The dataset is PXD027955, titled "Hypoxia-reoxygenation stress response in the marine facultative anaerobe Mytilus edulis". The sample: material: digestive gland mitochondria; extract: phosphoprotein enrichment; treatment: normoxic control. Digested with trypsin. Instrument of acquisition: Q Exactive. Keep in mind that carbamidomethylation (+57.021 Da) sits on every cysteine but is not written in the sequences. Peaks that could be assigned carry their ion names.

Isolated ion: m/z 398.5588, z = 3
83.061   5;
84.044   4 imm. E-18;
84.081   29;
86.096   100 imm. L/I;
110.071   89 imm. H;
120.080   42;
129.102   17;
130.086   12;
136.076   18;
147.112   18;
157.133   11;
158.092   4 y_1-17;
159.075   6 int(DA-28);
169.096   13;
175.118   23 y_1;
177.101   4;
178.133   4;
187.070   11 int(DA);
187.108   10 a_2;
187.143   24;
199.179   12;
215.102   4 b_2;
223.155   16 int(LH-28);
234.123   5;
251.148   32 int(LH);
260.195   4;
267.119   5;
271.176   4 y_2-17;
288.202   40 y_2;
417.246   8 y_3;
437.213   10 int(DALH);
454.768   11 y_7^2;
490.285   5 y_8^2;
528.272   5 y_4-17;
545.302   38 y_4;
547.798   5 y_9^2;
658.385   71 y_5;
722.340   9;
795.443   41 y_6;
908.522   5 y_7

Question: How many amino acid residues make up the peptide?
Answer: 10 residues.

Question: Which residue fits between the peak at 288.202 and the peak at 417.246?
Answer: Difference 129.044, in line with glutamate (E) (residue mass 129.043).

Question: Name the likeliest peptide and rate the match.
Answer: {"VDALHLQEIR": 0.99}

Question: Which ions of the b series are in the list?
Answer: b2.